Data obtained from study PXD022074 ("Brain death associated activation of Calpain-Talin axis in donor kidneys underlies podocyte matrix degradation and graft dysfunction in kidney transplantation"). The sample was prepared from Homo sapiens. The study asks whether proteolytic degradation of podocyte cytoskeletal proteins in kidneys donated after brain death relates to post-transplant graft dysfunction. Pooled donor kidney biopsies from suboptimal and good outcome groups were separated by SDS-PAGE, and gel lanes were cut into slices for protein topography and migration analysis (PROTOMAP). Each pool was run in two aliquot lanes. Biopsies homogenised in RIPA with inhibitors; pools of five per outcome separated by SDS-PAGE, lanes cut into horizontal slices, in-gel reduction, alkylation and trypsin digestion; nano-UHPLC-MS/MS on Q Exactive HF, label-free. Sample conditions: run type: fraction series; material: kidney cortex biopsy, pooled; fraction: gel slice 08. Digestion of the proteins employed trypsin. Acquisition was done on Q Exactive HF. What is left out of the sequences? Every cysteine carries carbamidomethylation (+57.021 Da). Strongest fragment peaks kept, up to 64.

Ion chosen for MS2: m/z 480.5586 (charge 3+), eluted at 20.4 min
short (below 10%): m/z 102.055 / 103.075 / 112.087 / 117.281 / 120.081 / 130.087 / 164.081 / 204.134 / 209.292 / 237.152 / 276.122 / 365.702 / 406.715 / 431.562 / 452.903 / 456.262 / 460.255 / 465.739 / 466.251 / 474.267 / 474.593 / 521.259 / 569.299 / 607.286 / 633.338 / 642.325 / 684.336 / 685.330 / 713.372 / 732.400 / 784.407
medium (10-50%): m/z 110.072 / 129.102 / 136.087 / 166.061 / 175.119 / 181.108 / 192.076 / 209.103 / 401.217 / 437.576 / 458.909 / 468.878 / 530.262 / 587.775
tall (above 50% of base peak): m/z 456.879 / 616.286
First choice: AHGDEEAAGEAARR
Confidence: 99%
PTMs: none
Calculated monoisotopic mass: 1438.6549 Da
Precursor mass error: -0.7 ppm
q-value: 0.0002
Source protein: Exocyst complex component 3-like protein 2 (EXOC3L2, Q2M3D2)
Fragment assignments: 616.286: y12 2+; 456.879: y13 3+; 209.103: b2; 530.262: y10 2+; 110.072: H immonium; 175.119: y1; 181.108: a2; 401.217: y8 2+; 587.775: y11 2+; 642.325: y6-NH3; 237.152: y4 2+; 465.739: y9 2+; 784.407: y8-NH3; 365.702: y7 2+; 713.372: y7-NH3; 521.259: y10-H2O 2+; 456.262: y4-NH3; 112.087: R-NH3 immonium; 607.286: y12-H2O 2+; 102.055: E immonium